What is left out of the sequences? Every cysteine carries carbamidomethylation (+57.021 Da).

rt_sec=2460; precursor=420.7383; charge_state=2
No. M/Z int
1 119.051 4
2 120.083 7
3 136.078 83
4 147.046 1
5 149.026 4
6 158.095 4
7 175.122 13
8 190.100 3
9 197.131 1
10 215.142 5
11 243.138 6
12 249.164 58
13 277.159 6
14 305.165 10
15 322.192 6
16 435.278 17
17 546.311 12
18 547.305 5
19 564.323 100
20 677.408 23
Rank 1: YIEIFR
Match confidence: more likely than not, 80%
Alternative assignments: YIELFR, less likely, 15%
The I/L forms fit the peaks equally well.
Peaks accounted for, assuming the first: y(4) at 564.323; Imm-Y at 136.078; a(2) at 249.164; y(5) at 677.408; y(3) at 435.278; y(1) at 175.122; y(4)-H2O at 546.311; y(2)-NH3 at 305.165; Imm-F at 120.083; b(2) at 277.159; y(2) at 322.192; IE internal at 243.138; IE-CO internal at 215.142; y(1)-NH3 at 158.095

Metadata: The material is from Homo sapiens. Digestion was done with trypsin. Ions fragmented via HCD.